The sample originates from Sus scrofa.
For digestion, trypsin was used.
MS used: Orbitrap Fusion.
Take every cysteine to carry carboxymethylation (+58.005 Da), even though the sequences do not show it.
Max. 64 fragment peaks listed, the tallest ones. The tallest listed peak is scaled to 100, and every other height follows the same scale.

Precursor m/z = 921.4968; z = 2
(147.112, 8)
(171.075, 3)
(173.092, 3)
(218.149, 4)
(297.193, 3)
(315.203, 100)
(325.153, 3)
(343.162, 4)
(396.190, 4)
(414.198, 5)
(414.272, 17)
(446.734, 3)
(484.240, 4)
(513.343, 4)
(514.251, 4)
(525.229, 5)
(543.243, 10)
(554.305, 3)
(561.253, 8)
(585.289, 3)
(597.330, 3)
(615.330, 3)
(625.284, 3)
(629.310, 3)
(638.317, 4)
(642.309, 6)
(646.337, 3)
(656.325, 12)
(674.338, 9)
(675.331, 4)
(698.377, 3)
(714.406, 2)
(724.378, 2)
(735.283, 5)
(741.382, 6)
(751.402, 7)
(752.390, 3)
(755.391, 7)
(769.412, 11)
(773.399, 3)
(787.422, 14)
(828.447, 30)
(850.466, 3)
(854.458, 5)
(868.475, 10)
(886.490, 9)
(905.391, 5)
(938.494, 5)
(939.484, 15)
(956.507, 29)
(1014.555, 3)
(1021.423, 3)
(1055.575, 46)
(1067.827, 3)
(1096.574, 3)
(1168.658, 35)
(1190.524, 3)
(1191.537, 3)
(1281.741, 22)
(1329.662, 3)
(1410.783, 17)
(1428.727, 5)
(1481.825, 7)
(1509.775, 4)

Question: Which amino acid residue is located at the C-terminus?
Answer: Lysine, K.

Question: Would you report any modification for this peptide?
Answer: Modifications to report: none.

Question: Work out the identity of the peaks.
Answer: [(147.112, "y1"), (173.092, "b2"), (218.149, "y2"), (297.193, "y3-H2O"), (315.203, "y3"), (343.162, "b4-H2O"), (414.198, "b5-H2O"), (414.272, "y4"), (513.343, "y5"), (543.243, "b6-H2O"), (561.253, "b6"), (656.325, "b7-H2O"), (674.338, "b7"), (769.412, "b8-H2O"), (787.422, "b8"), (828.447, "y8"), (868.475, "b9-H2O"), (886.490, "b9"), (938.494, "y9-H2O"), (939.484, "y9-NH3"), (956.507, "y9"), (1014.555, "b10"), (1055.575, "y10"), (1168.658, "y11"), (1281.741, "y12"), (1329.662, "b13"), (1410.783, "y13"), (1428.727, "b14"), (1481.825, "y14"), (1509.775, "b15-H2O")]

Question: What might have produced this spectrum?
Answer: ATSTAELLVQGEEVVPAK (99%)

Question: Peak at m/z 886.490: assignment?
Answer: Ion b9 is the peak at m/z 886.490: the first 9 residues (ATSTAELLV), charge 1+.